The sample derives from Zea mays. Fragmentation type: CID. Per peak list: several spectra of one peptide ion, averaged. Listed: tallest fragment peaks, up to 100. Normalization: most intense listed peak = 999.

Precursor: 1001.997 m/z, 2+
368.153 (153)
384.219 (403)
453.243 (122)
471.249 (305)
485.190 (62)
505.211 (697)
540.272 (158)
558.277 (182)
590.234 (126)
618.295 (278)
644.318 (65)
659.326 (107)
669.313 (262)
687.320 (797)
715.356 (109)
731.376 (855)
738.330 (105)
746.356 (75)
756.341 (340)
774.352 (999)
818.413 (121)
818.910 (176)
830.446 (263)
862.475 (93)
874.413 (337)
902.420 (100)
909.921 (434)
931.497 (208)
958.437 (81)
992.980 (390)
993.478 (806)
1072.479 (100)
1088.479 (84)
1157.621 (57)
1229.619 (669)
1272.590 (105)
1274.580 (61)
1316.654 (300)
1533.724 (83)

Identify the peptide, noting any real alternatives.
LAAQSSESPSNTVLIHWY - 99%

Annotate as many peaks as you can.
{"368.153": "y2", "505.211": "y3", "618.295": "y4", "731.376": "y5", "830.446": "y6", "931.497": "y7", "1229.619": "y10", "1316.654": "y11", "874.413": "y15^2", "909.921": "y16^2", "384.219": "b4", "471.249": "b5", "558.277": "b6", "687.320": "b7", "774.352": "b8", "958.437": "b10", "1072.479": "b11", "1272.590": "b13", "818.413": "b16^2", "453.243": "b5-18", "540.272": "b6-18", "669.313": "b7-18", "756.341": "b8-18", "659.326": "a7", "746.356": "a8", "992.980": "precursor-18^2", "993.478": "precursor-17^2", "818.910": "b16^2 iso1"}